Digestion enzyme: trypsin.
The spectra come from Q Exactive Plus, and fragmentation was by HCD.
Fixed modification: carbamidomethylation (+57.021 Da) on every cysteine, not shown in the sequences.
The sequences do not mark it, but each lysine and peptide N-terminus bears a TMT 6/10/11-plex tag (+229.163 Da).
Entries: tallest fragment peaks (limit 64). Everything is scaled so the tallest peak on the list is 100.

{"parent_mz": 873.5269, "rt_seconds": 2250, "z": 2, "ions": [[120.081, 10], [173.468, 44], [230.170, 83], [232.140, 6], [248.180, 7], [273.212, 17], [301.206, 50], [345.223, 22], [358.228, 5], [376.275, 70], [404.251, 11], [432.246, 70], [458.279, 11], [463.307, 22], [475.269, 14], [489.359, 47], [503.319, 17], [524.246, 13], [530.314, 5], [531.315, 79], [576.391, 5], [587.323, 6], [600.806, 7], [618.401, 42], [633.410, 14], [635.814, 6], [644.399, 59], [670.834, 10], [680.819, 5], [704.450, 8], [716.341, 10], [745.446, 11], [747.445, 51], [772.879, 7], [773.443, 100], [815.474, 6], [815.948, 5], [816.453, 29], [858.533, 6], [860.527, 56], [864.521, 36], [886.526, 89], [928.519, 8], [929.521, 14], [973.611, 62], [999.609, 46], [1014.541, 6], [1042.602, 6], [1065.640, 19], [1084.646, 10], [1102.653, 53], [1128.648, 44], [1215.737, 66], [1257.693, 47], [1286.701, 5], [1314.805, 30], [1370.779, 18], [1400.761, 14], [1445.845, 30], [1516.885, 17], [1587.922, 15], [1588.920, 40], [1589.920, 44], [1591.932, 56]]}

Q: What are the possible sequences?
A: AMVLELLEELK - secure

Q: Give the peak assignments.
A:
ion	m/z
whole tag	230.170
a1	273.212
b1	301.206
y1	376.275
a2	404.251
b2	432.246
y2	489.359
a3	503.319
b3	531.315
y3	618.401
b4	644.399
a5	745.446
y4	747.445
b5	773.443
a6	858.533
y5	860.527
p-H2O²⁺	864.521
b6	886.526
y6	973.611
b7	999.609
y7-H2O	1084.646
y7	1102.653
b8	1128.648
y8	1215.737
b9	1257.693
y9	1314.805
b10	1370.779
y10	1445.845

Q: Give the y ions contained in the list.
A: y1, y2, y3, y4, y5, y6, y7, y8, y9 and y10.

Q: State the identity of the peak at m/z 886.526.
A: The peak at m/z 886.526 is b6: the first 6 residues (AMVLEL), charge 1+.

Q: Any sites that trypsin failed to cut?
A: None.